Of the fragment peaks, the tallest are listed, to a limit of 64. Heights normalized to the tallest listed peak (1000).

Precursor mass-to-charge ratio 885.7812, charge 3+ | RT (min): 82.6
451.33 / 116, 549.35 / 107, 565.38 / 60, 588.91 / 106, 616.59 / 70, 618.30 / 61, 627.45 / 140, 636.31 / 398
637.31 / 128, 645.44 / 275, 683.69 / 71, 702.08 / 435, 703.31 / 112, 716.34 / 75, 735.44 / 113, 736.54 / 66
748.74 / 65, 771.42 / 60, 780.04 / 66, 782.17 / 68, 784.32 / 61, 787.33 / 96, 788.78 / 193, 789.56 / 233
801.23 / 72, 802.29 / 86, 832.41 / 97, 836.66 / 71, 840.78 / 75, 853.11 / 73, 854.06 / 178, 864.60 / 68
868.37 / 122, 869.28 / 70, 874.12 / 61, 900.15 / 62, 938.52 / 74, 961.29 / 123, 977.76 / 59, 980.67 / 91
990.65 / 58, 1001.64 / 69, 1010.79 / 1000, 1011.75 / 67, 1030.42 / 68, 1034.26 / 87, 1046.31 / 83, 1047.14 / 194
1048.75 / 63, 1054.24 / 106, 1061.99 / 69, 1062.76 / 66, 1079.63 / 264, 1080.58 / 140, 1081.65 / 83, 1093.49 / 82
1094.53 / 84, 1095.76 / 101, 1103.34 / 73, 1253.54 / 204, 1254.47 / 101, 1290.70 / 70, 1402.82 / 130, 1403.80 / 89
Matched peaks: y5 (549.35) | y6 +S (636.31) | y7 +V (735.44) | y10 +DN[Deamidated]Q (1093.49) | y11 +C[Carbamidomethyl] (1253.54) | y11 2+ (627.45) | y14 2+ +PLI (788.78) | b3 +[TMTpro]-VVI (616.59) | b8 (1079.63) | b9 2+ +P (588.91) | b10 2+ +L (645.44) | b11 +I (1402.82) | b11 2+ (702.08) | b12 2+ +C[Carbamidomethyl] (782.17) | b15 2+ +DN[Deamidated]Q (961.29) | b16 2+ +V (1010.79) | b17 2+ +S (1054.24) | b16-H2O 2+ (1001.64) | b18-H2O 2+ (1095.76) | y6 isotope (637.31) | y7 isotope (736.54) | b8 isotope (1080.58) | y11 isotope (1254.47) | b11 isotope (1403.80)
ID: [TMTpro]-VVISGFGDPLIC[Carbamidomethyl]DN[Deamidated]QVSTGDTR
Conf.: toss-up, 45%
Other contenders: [TMTpro]-VVISGFGDPLIC[Carbamidomethyl]DNQ[Deamidated]VSTGDTR (toss-up, 40%)
The site of the modification is ambiguous.
Protein's organism: Homo sapiens; Neutral mass: 2654.322 Da

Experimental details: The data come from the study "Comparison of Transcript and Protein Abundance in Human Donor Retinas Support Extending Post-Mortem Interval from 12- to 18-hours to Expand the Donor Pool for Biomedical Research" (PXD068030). The sample was taken from Homo sapiens. Experimental condition: material: retina (macular punch inferior to fovea); mixed in multiplex: post-mortem interval 12 h and 18 h, 7 donors; fraction: high pH fraction 23% acetonitrile. The digestion used trypsin. How were the spectra acquired? On Orbitrap Eclipse, using CID. Fragments were measured at unit resolution, so match them within 0.5 m/z.